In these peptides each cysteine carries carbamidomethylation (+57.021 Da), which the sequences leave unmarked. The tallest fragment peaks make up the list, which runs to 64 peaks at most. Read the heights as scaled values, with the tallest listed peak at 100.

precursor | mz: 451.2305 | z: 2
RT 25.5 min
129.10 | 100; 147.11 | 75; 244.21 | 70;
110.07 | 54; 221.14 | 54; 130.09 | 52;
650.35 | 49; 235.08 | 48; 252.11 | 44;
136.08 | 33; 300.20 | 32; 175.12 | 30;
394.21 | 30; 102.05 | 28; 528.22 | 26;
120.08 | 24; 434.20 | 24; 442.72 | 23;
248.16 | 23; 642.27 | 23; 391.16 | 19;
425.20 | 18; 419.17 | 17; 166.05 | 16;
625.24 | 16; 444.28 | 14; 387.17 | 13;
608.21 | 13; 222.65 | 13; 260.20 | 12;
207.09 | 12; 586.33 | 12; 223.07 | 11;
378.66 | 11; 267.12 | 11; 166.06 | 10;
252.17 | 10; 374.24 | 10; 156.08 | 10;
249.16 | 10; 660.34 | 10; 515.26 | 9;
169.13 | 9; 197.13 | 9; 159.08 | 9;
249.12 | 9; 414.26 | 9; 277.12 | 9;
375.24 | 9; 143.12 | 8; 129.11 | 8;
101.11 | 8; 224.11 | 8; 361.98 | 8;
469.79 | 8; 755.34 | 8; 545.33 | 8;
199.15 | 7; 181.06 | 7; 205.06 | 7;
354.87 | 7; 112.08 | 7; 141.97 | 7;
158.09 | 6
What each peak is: 147.11 = y1 +K | 260.20 = y2 +I | 374.24 = y3 +N | 650.35 = y5 +FE | 394.21 = y6 2+ +H | 252.11 = b2 +NH | 528.22 = b4 +FE | 642.27 = b5 +N | 129.10 = y1-H2O | 130.09 = y1-NH3 | 235.08 = b2-NH3 | 625.24 = b5-NH3 | 224.11 = a2 | 442.72 = parent-NH3 2+ | 391.16 = internal FEN | 101.11 = imm K | 102.05 = imm E | 110.07 = imm H | 120.08 = imm F
First choice: NHFENIK, probability 0.99
Mods: none
Calculated monoisotopic mass: 900.4454 Da
Precursor mass error: +1.2 ppm
Explained intensity: 50%
Backbone bonds with an ion: 5 of 6
Protein: Phosphoinositide phosphatase, putative (EHI_141860, C4LW32)
Protein positions: 281-287
Taxon: Entamoeba histolytica
Stretches of unproven order: F3-E4

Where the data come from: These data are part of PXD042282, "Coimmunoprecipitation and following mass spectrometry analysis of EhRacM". Origin (species): Entamoeba histolytica HM-1:IMSS. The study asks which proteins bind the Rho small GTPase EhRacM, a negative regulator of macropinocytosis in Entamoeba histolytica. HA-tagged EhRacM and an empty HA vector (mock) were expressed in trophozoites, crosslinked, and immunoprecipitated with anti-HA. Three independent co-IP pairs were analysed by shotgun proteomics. The sample: strain: HM-1:IMSS; material: trophozoites; genotype: HA-EhRacM overexpression; treatment: DSP crosslinking; medium: BIS medium; extract: anti-HA co-immunoprecipitation eluate. Cleaved with trypsin. The mass spectrometer used for acquisition was Orbitrap Fusion Lumos.